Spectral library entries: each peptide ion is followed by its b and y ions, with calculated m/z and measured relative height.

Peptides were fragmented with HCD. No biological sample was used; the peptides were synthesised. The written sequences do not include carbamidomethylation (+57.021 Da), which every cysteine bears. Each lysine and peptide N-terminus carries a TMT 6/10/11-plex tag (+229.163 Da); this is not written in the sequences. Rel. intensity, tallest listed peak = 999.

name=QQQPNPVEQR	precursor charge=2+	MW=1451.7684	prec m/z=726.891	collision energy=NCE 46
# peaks
175.119   699 "y1"; 303.178   799 "y2"
358.229   999 "b1"; 432.220   140 "y3"
486.287   889 "b2"; 614.346   899 "b3"
628.341   330 "y5"; 711.399   70 "b4"
742.384   80 "y6"; 825.442   549 "b5"
839.437   330 "y7"; 1095.554   80 "y9"

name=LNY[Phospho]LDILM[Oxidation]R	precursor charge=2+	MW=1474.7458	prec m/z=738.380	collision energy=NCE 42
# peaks
175.119   699 "y1"; 322.154   30 "y2"
343.254   410 "b1"; 435.238   20 "y3"
457.297   310 "b2"; 548.323   70 "y4"
663.349   20 "y5"; 700.327   270 "b3"
813.411   120 "b4"; 928.438   999 "b5"
1041.522   220 "b6"; 1154.606   50 "b7"

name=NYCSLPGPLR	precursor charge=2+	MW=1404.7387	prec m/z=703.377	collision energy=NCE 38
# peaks
175.119   999 "y1"; 288.203   23 "y2"
344.213   792 "b1"; 385.256   115 "y3"
442.277   80 "y4"; 507.276   287 "b2"
539.330   815 "y5"; 652.414   184 "y6"
667.307   436 "b3"; 739.446   230 "y7"
754.339   999 "b4"; 867.423   792 "b5"
899.477   276 "y8"; 964.476   34 "b6"
1021.497   287 "b7"; 1062.540   299 "y9"
1231.634   115 "b9"

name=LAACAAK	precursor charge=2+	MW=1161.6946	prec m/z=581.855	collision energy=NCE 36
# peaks
343.254   709 "b1"; 376.276   819 "y1"
414.291   629 "b2"; 447.313   350 "y2"
485.328   390 "b3"; 518.350   200 "y3"
645.359   430 "b4"; 678.381   480 "y4"
716.396   180 "b5"; 749.418   639 "y5"
787.433   210 "b6"; 820.455   999 "y6"